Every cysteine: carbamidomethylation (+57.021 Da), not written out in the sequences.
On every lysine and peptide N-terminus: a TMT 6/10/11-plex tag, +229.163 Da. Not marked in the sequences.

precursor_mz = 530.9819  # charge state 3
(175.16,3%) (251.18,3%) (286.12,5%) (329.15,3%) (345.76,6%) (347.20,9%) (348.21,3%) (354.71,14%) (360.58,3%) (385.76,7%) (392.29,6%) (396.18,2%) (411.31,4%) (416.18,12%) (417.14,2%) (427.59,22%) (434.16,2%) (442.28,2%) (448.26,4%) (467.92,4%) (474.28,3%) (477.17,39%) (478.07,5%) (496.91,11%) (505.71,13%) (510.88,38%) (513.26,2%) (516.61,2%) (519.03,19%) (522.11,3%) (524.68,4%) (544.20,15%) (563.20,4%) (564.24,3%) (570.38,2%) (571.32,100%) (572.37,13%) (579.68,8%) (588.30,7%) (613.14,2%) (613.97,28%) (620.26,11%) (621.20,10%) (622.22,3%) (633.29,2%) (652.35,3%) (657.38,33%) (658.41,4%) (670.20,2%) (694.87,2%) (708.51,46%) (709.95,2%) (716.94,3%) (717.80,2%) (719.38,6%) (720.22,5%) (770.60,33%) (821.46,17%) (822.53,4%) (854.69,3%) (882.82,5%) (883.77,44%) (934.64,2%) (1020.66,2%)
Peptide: ADQLLLHPWLR
Certainty: confident
Calculated monoisotopic mass: 1589.9245 Da
Intensity explained: 61%
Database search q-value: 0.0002
Protein's organism: Paratrimastix pyriformis
Measured neutral mass: 1589.924 Da
Order taken from the database: A1-D2
Fragment annotation:
(175.16,3%)[y1] (251.18,3%)[none] (286.12,5%)[none] (329.15,3%)[none] (345.76,6%)[none] (347.20,9%)[none] (348.21,3%)[none] (354.71,14%)[y5^2] (360.58,3%)[none] (385.76,7%)[b5^2] (392.29,6%)[none] (396.18,2%)[none] (411.31,4%)[y6^2] (416.18,12%)[b2] (417.14,2%)[b2+i] (427.59,22%)[none] (434.16,2%)[none] (442.28,2%)[b6^2] (448.26,4%)[none] (467.92,4%)[y7^2] (474.28,3%)[y3] (477.17,39%)[none] (478.07,5%)[none] (496.91,11%)[none] (505.71,13%)[none] (510.88,38%)[b7^2] (513.26,2%)[none] (516.61,2%)[none] (519.03,19%)[none] (522.11,3%)[none] (524.68,4%)[none] (544.20,15%)[b3] (563.20,4%)[none] (564.24,3%)[none] (570.38,2%)[none] (571.32,100%)[y4] (572.37,13%)[y4+i] (579.68,8%)[none] (588.30,7%)[y9^2] (613.14,2%)[none] (613.97,28%)[none] (620.26,11%)[none] (621.20,10%)[none] (622.22,3%)[none] (633.29,2%)[none] (652.35,3%)[b9^2] (657.38,33%)[b4] (658.41,4%)[b4+i] (670.20,2%)[none] (694.87,2%)[none] (708.51,46%)[y5] (709.95,2%)[none] (716.94,3%)[none] (717.80,2%)[none] (719.38,6%)[none] (720.22,5%)[none] (770.60,33%)[b5] (821.46,17%)[y6] (822.53,4%)[y6+i] (854.69,3%)[none] (882.82,5%)[none] (883.77,44%)[b6] (934.64,2%)[y7] (1020.66,2%)[b7]

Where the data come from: The sample was taken from Paratrimastix pyriformis. Recorded for this sample: material: cells; tmt channels: differential centrifugation subcellular fractions (LOPIT). The protease here was trypsin. The measurements used Orbitrap Fusion as the mass spectrometer and CID for fragmentation. The fragment scans are low resolution (about ±0.5 m/z).